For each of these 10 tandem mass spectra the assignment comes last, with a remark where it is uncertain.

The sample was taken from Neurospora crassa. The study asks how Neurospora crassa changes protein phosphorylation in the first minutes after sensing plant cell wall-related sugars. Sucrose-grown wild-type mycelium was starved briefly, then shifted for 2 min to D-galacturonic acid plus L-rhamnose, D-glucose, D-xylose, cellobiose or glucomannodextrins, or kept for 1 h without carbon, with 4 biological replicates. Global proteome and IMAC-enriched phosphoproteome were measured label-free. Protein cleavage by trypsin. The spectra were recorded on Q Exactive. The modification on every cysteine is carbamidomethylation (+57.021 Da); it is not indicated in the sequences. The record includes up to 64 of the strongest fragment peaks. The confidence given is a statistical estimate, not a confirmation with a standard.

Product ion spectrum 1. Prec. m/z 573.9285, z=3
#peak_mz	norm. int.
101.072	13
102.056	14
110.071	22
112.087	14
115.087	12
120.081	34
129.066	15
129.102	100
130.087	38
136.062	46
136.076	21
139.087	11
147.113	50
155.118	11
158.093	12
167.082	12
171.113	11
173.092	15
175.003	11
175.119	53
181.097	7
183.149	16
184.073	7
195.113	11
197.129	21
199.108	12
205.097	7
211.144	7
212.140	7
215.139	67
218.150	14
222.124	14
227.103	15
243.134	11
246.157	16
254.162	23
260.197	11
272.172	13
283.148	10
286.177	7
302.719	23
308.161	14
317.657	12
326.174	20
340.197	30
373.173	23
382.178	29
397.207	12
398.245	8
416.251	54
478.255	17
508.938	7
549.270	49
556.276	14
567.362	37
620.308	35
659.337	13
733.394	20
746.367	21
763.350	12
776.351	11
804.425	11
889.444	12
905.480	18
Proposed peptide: RPSHSS[+79.9663]ELSGADPTAK
Probability: 70%
Not ruled out: RPSHS[+79.9663]SELSGADPTAK (30%)
Protein match: Ras guanyl-nucleotide exchange factor RasGEF (NCU01782, Q7RYJ8)
Neutral mass: 1718.764 Da
Fragment matches for the first candidate:
E immonium	102.06
H immonium	110.07
R-NH3 immonium	112.09
y1-H2O	129.10
y1-NH3	130.09
y1	147.11
y2	218.15
b2	254.16
b5++	283.15
b6-H3PO4++	317.66
b7-H3PO4++	382.18
y4-H2O	398.25
y4	416.25
b4	478.26
y7	659.34
y8	746.37
b7-H3PO4	763.35

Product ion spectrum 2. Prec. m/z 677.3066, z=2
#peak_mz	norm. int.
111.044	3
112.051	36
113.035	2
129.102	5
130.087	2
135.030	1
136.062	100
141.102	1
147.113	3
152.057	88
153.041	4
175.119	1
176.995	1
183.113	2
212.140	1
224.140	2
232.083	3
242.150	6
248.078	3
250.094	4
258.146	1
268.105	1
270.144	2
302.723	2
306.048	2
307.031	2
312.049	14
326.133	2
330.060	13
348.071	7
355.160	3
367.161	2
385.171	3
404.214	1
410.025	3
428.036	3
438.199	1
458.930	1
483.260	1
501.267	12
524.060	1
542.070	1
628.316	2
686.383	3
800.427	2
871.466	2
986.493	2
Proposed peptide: S[+79.9663]SLDANGKPGAEK
Probability: 70%
Not ruled out: SS[+79.9663]LDANGKPGAEK (15%)
Protein match: Delta(24(24(1)))-sterol reductase (NCU01333, Q7S7W3)
Neutral mass: 1352.599 Da
Fragment matches for the first candidate:
y1-H2O	129.10
y1-NH3	130.09
y1	147.11
y2-H2O	258.15
b3-H3PO4	270.14
b4-H3PO4	385.17
y4	404.21
y5-H2O	483.26
y5	501.27
p-H3PO4++	628.32
y7	686.38
y8	800.43
y9	871.47
y10	986.49

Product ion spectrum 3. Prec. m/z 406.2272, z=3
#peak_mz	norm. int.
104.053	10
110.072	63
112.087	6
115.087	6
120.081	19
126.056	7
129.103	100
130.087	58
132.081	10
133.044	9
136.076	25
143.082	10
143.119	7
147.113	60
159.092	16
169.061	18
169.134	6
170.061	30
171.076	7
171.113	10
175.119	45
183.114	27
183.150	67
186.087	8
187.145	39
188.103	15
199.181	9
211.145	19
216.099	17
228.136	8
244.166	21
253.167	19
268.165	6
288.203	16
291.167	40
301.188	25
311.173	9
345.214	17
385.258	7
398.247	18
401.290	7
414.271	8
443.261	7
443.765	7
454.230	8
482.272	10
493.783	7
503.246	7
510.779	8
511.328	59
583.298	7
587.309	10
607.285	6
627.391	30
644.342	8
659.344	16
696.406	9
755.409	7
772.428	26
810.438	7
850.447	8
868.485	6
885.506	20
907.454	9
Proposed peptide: VPLGDSHPLGPK
Probability: 99%
Protein match: guanosine-diphosphatase (NCU03713, Q1K7Y7)
Neutral mass: 1215.660 Da
Fragment matches:
H immonium	110.07
y1-H2O	129.10
y1-NH3	130.09
y1	147.11
a2	169.13
y2	244.17
internal-PLG	268.17
y3	301.19
y4	414.27
y9++	454.23
y10++	510.78
y5	511.33
internal-PLGDSH	607.29
y8	850.45
y9	907.45

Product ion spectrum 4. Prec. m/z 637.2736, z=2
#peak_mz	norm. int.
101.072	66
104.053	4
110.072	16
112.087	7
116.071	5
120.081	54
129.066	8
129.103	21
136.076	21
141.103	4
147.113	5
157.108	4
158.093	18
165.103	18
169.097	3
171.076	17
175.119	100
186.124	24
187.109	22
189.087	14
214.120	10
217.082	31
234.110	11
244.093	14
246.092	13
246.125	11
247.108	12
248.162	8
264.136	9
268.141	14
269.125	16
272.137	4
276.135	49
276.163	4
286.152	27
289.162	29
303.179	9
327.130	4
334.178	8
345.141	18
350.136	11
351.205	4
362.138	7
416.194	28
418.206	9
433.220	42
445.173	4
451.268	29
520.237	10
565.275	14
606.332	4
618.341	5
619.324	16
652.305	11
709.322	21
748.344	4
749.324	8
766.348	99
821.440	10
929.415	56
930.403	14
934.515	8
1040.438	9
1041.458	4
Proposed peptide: TDQYGGSFENR
Probability: 99%
Protein match: NADPH dehydrogenase (mig-2, Q7SF03)
Neutral mass: 1272.533 Da
Fragment matches:
Q immonium	101.07
R-NH3 immonium	112.09
F immonium	120.08
Y immonium	136.08
y1-H2O	157.11
y1-NH3	158.09
y1	175.12
a2	189.09
b2	217.08
internal-DQ	244.09
y2-NH3	272.14
y2	289.16
b3-H2O	327.13
b3	345.14
y3	418.21
y9-H2O++	520.24
y4	565.28
y5	652.31
y6	709.32
y7-H2O	748.34
y7-NH3	749.32
y7	766.35
y8	929.42
y9-NH3	1040.44

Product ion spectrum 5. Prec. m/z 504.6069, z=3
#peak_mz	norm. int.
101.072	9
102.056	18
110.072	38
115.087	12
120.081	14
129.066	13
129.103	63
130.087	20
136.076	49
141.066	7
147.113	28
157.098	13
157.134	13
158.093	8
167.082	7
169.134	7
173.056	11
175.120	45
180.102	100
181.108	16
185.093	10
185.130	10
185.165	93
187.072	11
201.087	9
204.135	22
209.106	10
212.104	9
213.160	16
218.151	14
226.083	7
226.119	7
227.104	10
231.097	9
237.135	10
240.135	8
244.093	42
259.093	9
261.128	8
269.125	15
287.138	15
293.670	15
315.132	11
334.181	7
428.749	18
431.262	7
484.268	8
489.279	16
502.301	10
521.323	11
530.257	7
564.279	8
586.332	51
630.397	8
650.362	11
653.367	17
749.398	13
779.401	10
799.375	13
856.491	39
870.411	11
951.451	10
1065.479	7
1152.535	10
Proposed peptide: VIADGAEPEKANIGK
Probability: 99%
Protein match: Ribosomal L1 domain-containing protein 1 (NCU11321, A7UWT0)
Neutral mass: 1510.799 Da
Fragment matches:
E immonium	102.06
y1-H2O	129.10
y1-NH3	130.09
y1	147.11
a2	185.17
y2	204.14
b2	213.16
internal-ADG	244.09
internal-ADGA	315.13
y8++	428.75
y4	431.26
y9-H2O++	484.27
y5	502.30
y6	630.40
internal-PEKANI	653.37
y8	856.49

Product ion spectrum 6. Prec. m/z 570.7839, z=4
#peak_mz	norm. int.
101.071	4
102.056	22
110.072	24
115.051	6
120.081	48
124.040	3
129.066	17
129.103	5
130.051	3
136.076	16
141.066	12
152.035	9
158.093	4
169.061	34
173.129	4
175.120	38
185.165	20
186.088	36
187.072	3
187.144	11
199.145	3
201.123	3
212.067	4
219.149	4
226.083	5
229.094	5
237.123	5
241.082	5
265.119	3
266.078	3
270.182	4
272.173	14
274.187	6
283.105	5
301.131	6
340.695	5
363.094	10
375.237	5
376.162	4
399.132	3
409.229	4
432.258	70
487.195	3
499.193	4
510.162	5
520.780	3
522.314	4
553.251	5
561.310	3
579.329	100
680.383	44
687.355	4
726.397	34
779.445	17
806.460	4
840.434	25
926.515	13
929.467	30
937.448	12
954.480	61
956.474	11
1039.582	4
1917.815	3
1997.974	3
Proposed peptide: GGEEDGARNPGSNLFVTGIHPR
Probability: 90%
Protein match: RRM domain-containing protein (NCU04164, V5IPH9)
Neutral mass: 2279.106 Da
Fragment matches:
internal-GA-CO	101.07
E immonium	102.06
H immonium	110.07
b2	115.05
F immonium	120.08
internal-GA	129.07
y1-NH3	158.09
internal-GE-H2O	169.06
internal-VT-CO	173.13
y1	175.12
internal-GE	187.07
internal-VT	201.12
b3-H2O	226.08
y2	272.17
y6++	340.70
y3	409.23
y4	522.31
y5	579.33
y6	680.38
y7	779.45
y8	926.52
y18++	954.48

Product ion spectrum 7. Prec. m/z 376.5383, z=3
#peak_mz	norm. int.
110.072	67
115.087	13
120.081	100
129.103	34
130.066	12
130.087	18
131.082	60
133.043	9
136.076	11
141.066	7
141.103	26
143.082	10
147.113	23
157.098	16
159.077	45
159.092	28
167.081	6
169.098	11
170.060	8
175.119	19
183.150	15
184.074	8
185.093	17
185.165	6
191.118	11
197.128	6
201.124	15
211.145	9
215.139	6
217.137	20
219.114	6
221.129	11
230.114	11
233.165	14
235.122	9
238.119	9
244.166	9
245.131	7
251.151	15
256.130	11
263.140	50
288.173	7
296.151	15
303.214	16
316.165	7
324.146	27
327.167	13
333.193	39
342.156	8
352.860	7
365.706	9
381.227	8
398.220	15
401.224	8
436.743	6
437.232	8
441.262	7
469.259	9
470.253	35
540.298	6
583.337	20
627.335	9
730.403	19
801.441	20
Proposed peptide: APSAAFLHWK
Probability: 99%
Protein match: Mitochondrial mRNA processing protein PET127 (NCU01304, Q7RVW2)
Neutral mass: 1126.593 Da
Fragment matches:
H immonium	110.07
internal-AA-CO	115.09
F immonium	120.08
y1-H2O	129.10
y1-NH3	130.09
internal-SA-CO	131.08
internal-SA-H2O	141.07
a2	141.10
internal-AA	143.08
y1	147.11
internal-PS-CO	157.10
internal-SA	159.08
W immonium	159.09
internal-PS-H2O	167.08
b2	169.10
internal-PS	185.09
internal-AF-CO	191.12
internal-AF	219.11
internal-SAA	230.11
b3-H2O	238.12
internal-LH	251.15
b3	256.13
internal-HW-CO	296.15
y2-NH3	316.17
internal-HW	324.15
b4	327.17
y2	333.19
y9+++	352.86
y5++	365.71
internal-FLH	398.22
y6++	401.22
y7++	436.74
internal-LHW	437.23
internal-AFLH	469.26
y3	470.25
y4	583.34
y5	730.40
y6	801.44

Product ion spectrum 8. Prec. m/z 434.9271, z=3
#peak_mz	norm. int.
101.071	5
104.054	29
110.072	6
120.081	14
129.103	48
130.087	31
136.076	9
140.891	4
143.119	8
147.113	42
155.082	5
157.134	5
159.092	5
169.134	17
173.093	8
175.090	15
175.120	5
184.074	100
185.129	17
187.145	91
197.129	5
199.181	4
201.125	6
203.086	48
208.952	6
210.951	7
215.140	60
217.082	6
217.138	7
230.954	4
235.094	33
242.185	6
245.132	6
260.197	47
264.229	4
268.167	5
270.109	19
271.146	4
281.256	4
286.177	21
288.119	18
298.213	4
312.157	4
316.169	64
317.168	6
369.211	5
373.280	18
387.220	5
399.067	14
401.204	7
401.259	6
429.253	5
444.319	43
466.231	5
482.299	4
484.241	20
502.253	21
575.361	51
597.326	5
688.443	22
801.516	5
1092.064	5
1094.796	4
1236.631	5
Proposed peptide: TLATDILMALLK
Probability: 99%
Protein match: RNA helicase (NCU01612, Q1K557)
Neutral mass: 1301.759 Da
Fragment matches:
M immonium	104.05
y1-H2O	129.10
y1-NH3	130.09
y1	147.11
internal-AT-H2O	155.08
internal-LA-CO	157.13
internal-AT	173.09
internal-MA-CO	175.09
internal-LA	185.13
y3++	187.15
b2-H2O	197.13
internal-MA	203.09
b2	215.14
internal-TD	217.08
internal-LM-CO	217.14
y2-H2O	242.19
internal-LM	245.13
y2	260.20
b3-H2O	268.17
internal-ATD-H2O	270.11
b3	286.18
internal-ATD	288.12
internal-ALL	298.21
internal-LMA	316.17
b4-H2O	369.21
y3	373.28
b4	387.22
internal-LATD	401.20
y7++	401.26
p-NH3+++	429.25
y4	444.32
b5-H2O	484.24
b5	502.25
y5	575.36
b6-H2O	597.33
y6	688.44
y7	801.52

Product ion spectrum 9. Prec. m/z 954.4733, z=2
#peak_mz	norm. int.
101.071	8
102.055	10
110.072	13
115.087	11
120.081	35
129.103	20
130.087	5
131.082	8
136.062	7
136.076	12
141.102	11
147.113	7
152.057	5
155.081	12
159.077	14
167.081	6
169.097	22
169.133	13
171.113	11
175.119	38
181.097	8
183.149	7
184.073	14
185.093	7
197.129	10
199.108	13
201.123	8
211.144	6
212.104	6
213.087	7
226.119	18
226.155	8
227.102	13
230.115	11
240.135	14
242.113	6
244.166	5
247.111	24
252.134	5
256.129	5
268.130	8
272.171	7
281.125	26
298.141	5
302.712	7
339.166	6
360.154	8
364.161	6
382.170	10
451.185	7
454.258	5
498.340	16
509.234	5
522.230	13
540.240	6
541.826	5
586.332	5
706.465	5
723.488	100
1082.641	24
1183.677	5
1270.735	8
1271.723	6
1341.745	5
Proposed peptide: S[+79.9663]NPTSASTPFDPKPLIR
Probability: 75%
Not ruled out: SNPT[+79.9663]SASTPFDPKPLIR (10%); SNPTS[+79.9663]ASTPFDPKPLIR (5%)
Protein match: Exocyst complex component Sec10 (NCU09313, Q7SD81)
Neutral mass: 1906.932 Da
Fragment matches for the first candidate:
F immonium	120.08
y1	175.12
b2-H3PO4	184.07
b3-H3PO4	281.13
internal-PFD	360.15
b4-H3PO4	382.17
y4	498.34
b6-H3PO4	540.24
y9++	541.83
y6-NH3	706.47
y6	723.49
y9	1082.64
y10	1183.68
y11	1270.74
y12	1341.75

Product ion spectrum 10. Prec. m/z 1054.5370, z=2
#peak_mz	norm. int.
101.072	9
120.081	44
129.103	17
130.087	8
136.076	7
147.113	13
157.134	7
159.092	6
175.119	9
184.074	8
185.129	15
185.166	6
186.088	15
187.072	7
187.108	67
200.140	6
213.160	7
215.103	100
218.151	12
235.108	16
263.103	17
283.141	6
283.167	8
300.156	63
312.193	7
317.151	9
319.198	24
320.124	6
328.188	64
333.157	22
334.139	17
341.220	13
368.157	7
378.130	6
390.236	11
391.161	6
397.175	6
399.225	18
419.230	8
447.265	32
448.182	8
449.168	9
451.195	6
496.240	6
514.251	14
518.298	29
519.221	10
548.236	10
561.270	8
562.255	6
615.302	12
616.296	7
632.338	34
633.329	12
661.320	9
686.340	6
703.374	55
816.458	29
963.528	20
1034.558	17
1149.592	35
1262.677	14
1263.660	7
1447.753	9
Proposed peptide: DVIADFGQIDAFIANAGATAK
Probability: 99%
Protein match: L-xylulose reductase (NCU09041, Q7S2T4)
Neutral mass: 2107.059 Da
Fragment matches:
Q immonium	101.07
F immonium	120.08
y1-H2O	129.10
y1-NH3	130.09
y1	147.11
internal-IA-CO	157.13
internal-IA	185.13
internal-VI-CO	185.17
internal-GQ	186.09
internal-AD	187.07
a2	187.11
y2-H2O	200.14
internal-VI	213.16
b2	215.10
y2	218.15
internal-DF-CO	235.11
internal-DF	263.10
internal-IAD	300.16
y3	319.20
internal-DFG	320.12
b3	328.19
internal-FGQ	333.16
internal-ADF	334.14
y4	390.24
internal-ADFG	391.16
b4	399.23
internal-DFGQ	448.18
b5-H2O	496.24
b5	514.25
y6	518.30
y7	632.34
a6	633.33
b6	661.32
y8	703.37
y9	816.46
y10	963.53
y11	1034.56
y12	1149.59
y13	1262.68
y15	1447.75